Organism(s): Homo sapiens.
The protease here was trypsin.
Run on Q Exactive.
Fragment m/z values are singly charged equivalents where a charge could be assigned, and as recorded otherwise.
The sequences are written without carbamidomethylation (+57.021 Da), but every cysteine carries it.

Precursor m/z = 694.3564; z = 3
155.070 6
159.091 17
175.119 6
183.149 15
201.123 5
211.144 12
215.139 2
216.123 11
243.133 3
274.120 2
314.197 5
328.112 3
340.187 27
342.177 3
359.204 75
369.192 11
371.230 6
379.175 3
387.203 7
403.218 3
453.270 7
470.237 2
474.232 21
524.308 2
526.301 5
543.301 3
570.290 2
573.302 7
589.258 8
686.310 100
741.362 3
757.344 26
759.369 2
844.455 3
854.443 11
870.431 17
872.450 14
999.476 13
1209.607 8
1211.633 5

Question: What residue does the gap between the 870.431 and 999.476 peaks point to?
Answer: With a residue mass of 129.043, glutamate (E) matches the gap of 129.045.

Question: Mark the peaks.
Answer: {"159.091": "immonium W", "175.119": "y1", "183.149": "internal PI-CO", "201.123": "b2", "211.144": "internal PI", "215.139": "internal LT", "243.133": "internal IE", "274.120": "internal SW", "328.112": "internal PDD", "340.187": "internal PIE", "342.177": "y3-NH3", "359.204": "y3", "369.192": "b3-H2O", "379.175": "y7²⁺", "387.203": "b3", "453.270": "internal PIEI", "474.232": "y4", "524.308": "internal PIEIA", "589.258": "y5", "686.310": "y6", "757.344": "y7", "844.455": "a8", "854.443": "b8-H2O", "870.431": "y8", "872.450": "b8", "999.476": "y9", "1209.607": "y11", "1211.633": "b11"}

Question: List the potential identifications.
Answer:
* ISWLTN(deam)GVPIEIAPDDPSR [0.95]